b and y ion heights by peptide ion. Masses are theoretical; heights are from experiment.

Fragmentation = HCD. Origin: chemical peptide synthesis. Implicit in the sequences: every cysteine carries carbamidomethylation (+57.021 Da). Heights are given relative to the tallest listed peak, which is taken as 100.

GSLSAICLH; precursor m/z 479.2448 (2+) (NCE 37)
```
145.0608 / 8.1 = b2
156.0768 / 100.0 = y1
258.1448 / 2.2 = b3
269.1608 / 40.8 = y2
271.6414 / 1.1 = y4++
429.1915 / 36.3 = y3
542.2755 / 17.2 = y4
613.3126 / 12.0 = y5
700.3447 / 23.9 = y6
813.4287 / 0.8 = y7
```

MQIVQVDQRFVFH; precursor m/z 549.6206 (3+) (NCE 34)
```
156.0768 / 100.0 = y1
260.1064 / 52.8 = b2
303.1452 / 23.6 = y2
373.1904 / 9.2 = b3
417.2245 / 14.5 = y6++
474.7379 / 2.6 = y7++
524.2722 / 3.7 = y8++
549.2820 / 13.4 = y4
588.3015 / 17.0 = y9++
637.8356 / 18.3 = y10++
694.3777 / 12.5 = y11++
833.4417 / 14.3 = y6
948.4686 / 14.4 = y7
1047.5370 / 16.4 = y8
1175.5956 / 11.5 = y9
```

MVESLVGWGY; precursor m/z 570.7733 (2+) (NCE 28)
```
182.0812 / 100.0 = y1
231.1162 / 26.5 = b2
239.1026 / 80.5 = y2
425.1819 / 10.1 = y3
482.2034 / 13.4 = y4
560.2748 / 21.1 = b5
659.3433 / 10.7 = b6
```

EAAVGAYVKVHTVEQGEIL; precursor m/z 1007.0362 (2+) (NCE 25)
```
245.1860 / 3.5 = y2
272.1241 / 12.2 = b3
499.2511 / 4.0 = b6
559.3086 / 6.5 = y5
662.3144 / 6.2 = b7
688.3512 / 13.7 = y6
727.8856 / 5.1 = b14++
761.3828 / 3.7 = b8
791.9149 / 24.8 = b15++
820.4255 / 6.5 = b16++
821.9436 / 9.5 = y15++
871.4778 / 11.5 = y16++
884.9468 / 89.4 = b17++
889.4778 / 4.6 = b9
941.4889 / 100.0 = b18++
942.5149 / 3.6 = y18++
1025.5262 / 6.8 = y9
1125.6051 / 5.6 = b11
1252.6896 / 6.3 = y11
1325.7212 / 12.7 = b13
1351.7579 / 4.7 = y12
1454.7638 / 9.8 = b14
```

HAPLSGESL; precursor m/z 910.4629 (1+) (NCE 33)
```
132.1019 / 1.3 = y1
209.1033 / 58.2 = b2
219.1339 / 10.3 = y2
306.1561 / 0.7 = b3
348.1765 / 1.8 = y3
405.1980 / 0.8 = y4
419.2401 / 12.0 = b4
492.2300 / 15.7 = y5
506.2722 / 4.4 = b5
563.2936 / 2.9 = b6
605.3141 / 5.9 = y6
692.3362 / 9.4 = b7
702.3668 / 100.0 = y7
773.4039 / 11.8 = y8
779.3682 / 4.4 = b8
```

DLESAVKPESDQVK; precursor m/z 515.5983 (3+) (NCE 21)
```
147.1128 / 1.4 = y1
229.1183 / 3.8 = b2
358.1609 / 0.7 = b3
465.7482 / 1.2 = y8++
515.2824 / 100.0 = y9++
550.8010 / 0.9 = y10++
594.3170 / 6.8 = y11++
658.8383 / 8.8 = y12++
715.3803 / 0.8 = y13++
802.3941 / 1.0 = y7
```

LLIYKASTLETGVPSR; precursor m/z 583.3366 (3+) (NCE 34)
```
175.1190 / 16.7 = y1
180.1055 / 7.1 = y3++
227.1754 / 61.2 = b2
229.6397 / 1.6 = y4++
262.1510 / 4.6 = y2
308.6743 / 1.8 = y6++
340.2595 / 9.5 = b3
359.2037 / 100.0 = y3
458.2722 / 18.1 = y4
502.3130 / 1.4 = b9++
503.3228 / 2.1 = b4
515.2936 / 66.0 = y5
616.3413 / 79.5 = y6
623.3435 / 17.8 = y12++
631.4178 / 0.9 = b5
702.4549 / 5.3 = b6
704.8752 / 8.3 = y13++
745.3839 / 41.3 = y7
761.4172 / 5.4 = y14++
789.4869 / 2.5 = b7
817.9592 / 2.1 = y15++
858.4680 / 9.2 = y8
890.5346 / 6.2 = b8
959.5156 / 6.2 = y9
1003.6187 / 3.2 = b9
1046.5476 / 17.5 = y10
1117.5848 / 21.4 = y11
1132.6613 / 1.4 = b10
1245.6797 / 4.2 = y12
1290.7303 / 0.8 = b12
1408.7430 / 1.0 = y13
```

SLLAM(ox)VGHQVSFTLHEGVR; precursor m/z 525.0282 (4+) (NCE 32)
```
175.1190 / 11.9 = y1
201.1234 / 62.4 = b2
299.1588 / 30.6 = y5++
314.2074 / 5.9 = b3
331.2088 / 16.9 = y3
355.7008 / 8.8 = y6++
385.2445 / 1.5 = b4
406.2247 / 7.0 = y7++
413.2180 / 1.3 = b8++
460.2514 / 27.1 = y4
470.5810 / 5.6 = y12+++
479.7589 / 5.1 = y8++
489.5881 / 9.2 = y13+++
522.6110 / 11.8 = y14+++
523.2749 / 12.7 = y9++
571.6227 / 38.4 = y15+++
572.8091 / 7.5 = y10++
595.3018 / 87.3 = y16+++
597.3104 / 44.2 = y5
632.9965 / 100.0 = y17+++
636.8384 / 8.6 = y11++
688.3698 / 2.2 = b7
705.3679 / 18.8 = y12++
710.3944 / 18.3 = y6
733.8786 / 32.9 = y13++
783.4128 / 25.4 = y14++
811.4421 / 15.8 = y7
825.4287 / 9.5 = b8
856.9305 / 13.5 = y15++
883.9484 / 2.3 = b16++
892.4490 / 6.8 = y16++
958.5105 / 7.6 = y8
1045.5425 / 16.9 = y9
1144.6110 / 7.5 = y10
1272.6696 / 5.8 = y11
```

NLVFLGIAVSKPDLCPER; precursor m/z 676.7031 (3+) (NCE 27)
```
175.1190 / 4.0 = y1
228.1343 / 32.9 = b2
327.2027 / 29.2 = b3
401.2143 / 2.3 = y3
443.7080 / 2.8 = y7++
474.2711 / 4.6 = b4
507.7555 / 2.9 = y8++
551.2715 / 1.9 = y9++
587.3552 / 2.5 = b5
600.8057 / 5.0 = y10++
636.3243 / 13.2 = y11++
674.3290 / 5.2 = y5
692.8663 / 5.0 = y12++
721.3770 / 45.7 = y13++
777.9191 / 31.9 = y14++
851.4532 / 100.0 = y15++
886.4088 / 21.6 = y7
900.9875 / 83.5 = y16++
1014.5037 / 4.3 = y8
1101.5358 / 12.6 = y9
1200.6041 / 4.4 = y10
1271.6412 / 5.2 = y11
```

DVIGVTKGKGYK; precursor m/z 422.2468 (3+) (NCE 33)
```
147.1128 / 15.6 = y1
215.1026 / 33.5 = b2
276.6606 / 0.4 = y5++
310.1761 / 5.6 = y2
328.1867 / 1.3 = b3
340.7081 / 4.3 = y6++
367.1976 / 13.5 = y3
385.2082 / 0.9 = b4
391.2320 / 29.7 = y7++
440.7662 / 14.4 = y8++
469.2769 / 100.0 = y9++
495.2926 / 4.9 = y4
525.8190 / 56.2 = y10++
552.3140 / 47.5 = y5
575.3531 / 0.4 = y11++
680.4090 / 24.8 = y6
781.4567 / 50.0 = y7
880.5251 / 5.9 = y8
937.5466 / 19.6 = y9
```

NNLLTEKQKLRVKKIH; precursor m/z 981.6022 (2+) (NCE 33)
```
156.0768 / 100.0 = y1
229.0931 / 95.4 = b2
269.1608 / 38.8 = y2
342.1772 / 81.1 = b3
397.2558 / 29.5 = y3
455.2613 / 10.2 = b4
780.5203 / 12.7 = y6
783.4779 / 21.4 = b13++
811.0172 / 11.1 = y13++
847.5254 / 53.6 = b14++
893.6043 / 18.4 = y7
904.0674 / 78.9 = b15++
941.5051 / 9.6 = b8
1021.6993 / 17.5 = y8
1149.7578 / 21.5 = y9
1277.8528 / 31.3 = y10
1406.8954 / 19.8 = y11
1507.9431 / 38.8 = y12
1565.9486 / 13.5 = b13
1621.0272 / 9.7 = y13
1694.0436 / 12.4 = b14
```

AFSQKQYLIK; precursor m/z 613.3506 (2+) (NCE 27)
```
147.1128 / 41.4 = y1
219.1128 / 32.0 = b2
260.1969 / 28.4 = y2
306.1448 / 7.1 = b3
373.2809 / 8.0 = y3
396.7525 / 1.2 = y6++
427.2138 / 5.9 = b7++
434.2034 / 10.9 = b4
460.7818 / 5.7 = y7++
483.7558 / 7.3 = b8++
504.2979 / 100.0 = y8++
536.3442 / 12.2 = y4
540.2979 / 0.5 = b9++
562.2984 / 3.7 = b5
577.8320 / 42.4 = y9++
664.4028 / 20.0 = y5
690.3569 / 10.0 = b6
792.4978 / 24.5 = y6
853.4203 / 17.0 = b7
920.5564 / 11.3 = y7
966.5043 / 31.9 = b8
1007.5884 / 49.6 = y8
1079.5884 / 21.9 = b9
1154.6569 / 1.1 = y9
```